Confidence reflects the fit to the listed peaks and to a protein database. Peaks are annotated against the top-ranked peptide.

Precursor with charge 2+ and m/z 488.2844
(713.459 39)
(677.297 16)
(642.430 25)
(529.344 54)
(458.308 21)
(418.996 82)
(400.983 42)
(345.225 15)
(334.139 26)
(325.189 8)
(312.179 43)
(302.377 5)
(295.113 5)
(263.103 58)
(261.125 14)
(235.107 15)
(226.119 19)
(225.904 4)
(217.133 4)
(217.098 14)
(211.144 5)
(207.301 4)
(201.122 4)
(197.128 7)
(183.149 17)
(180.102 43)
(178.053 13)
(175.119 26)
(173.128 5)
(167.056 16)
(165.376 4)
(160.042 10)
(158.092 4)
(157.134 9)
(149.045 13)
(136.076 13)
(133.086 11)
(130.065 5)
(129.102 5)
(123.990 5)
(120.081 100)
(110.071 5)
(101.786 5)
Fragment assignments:
175.119	y(1) +R
345.225	y(3) +GL
458.308	y(4) +I
529.344	y(5) +A
642.430	y(6) +L
713.459	y(7) +A
263.103	b(2) +FD
334.139	b(3) +A
158.092	y(1)-NH3
235.107	a(2)
120.081	imm(F)
Sequence: FDALAIGLR, 99%
Calculated monoisotopic mass: 974.5549 Da; Precursor error: -0.7 ppm; Backbone bonds with an ion: 6 of 8; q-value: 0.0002; Observed mass: 974.554 Da; Stretches of unproven order: F1-D2, G7-L8

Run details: The sample was digested using trypsin. Acquisition was done on Orbitrap Fusion. Processing: isotope clusters collapsed and converted to charge 1; other peaks left as measured.